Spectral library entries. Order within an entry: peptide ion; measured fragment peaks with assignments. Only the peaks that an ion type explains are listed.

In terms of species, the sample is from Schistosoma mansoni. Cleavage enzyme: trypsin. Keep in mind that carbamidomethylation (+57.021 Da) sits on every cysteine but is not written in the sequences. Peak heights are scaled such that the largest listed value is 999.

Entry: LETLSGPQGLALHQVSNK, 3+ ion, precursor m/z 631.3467
(130.0859,296) y1-NH3
(147.1128,411) y1
(215.1392,999) a2
(240.1347,83) LSG-H2O internal
(243.1344,611) b2
(258.1457,80) LSG internal
(283.1420,69) GPQ internal
(326.1720,269) b3-H2O
(344.1820,169) b3
(348.1887,294) y3
(558.2899,67) y5-NH3
(575.3163,111) y5
(646.3583,107) y12++
(712.3777,293) y6
(718.3901,71) y14++
(825.4584,225) y7
(896.4944,593) y8
(1009.5769,169) y9
(1066.6014,765) y10
ID confidence: 0.99

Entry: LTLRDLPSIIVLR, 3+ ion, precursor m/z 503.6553
(158.0927,24) y1-NH3
(183.1117,30) SI-H2O internal
(185.1650,83) IV-CO internal
(187.1441,70) a2
(201.1218,28) SI internal
(213.1597,36) IV internal
(271.1768,65) y2-NH3
(288.2031,163) y2
(387.2713,445) y3
(500.3555,999) y4
(599.3500,405) b5
(613.4407,213) y5
(684.4380,147) a6
(700.4677,408) y6
(712.4348,414) b6
(797.5247,111) y7
(868.5236,137) a8
(878.5094,356) b8-H2O
(896.5169,354) b8
ID confidence: 0.99

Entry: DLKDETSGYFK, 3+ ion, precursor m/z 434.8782
(102.0551,75) Imm-E
(120.0810,442) Imm-F
(129.1024,999) y1-H2O
(130.0864,230) y1-NH3
(136.0757,525) Imm-Y
(147.1129,350) y1
(193.0971,93) GY-CO internal
(201.1233,734) a2
(221.0920,41) GY internal
(229.1188,51) b2
(242.1864,79) LK internal
(244.1290,77) KD internal
(276.1705,72) y2-H2O
(294.1811,468) y2
(308.1237,140) SGY internal
(339.2028,55) b3-H2O
(373.1714,56) KDE internal
(440.2140,222) y3-NH3
(454.2303,51) b4-H2O
(457.2451,104) y3
(472.2411,114) b4
(514.2661,423) y4
(601.2966,539) y5
(946.4136,42) y8
ID confidence: 0.99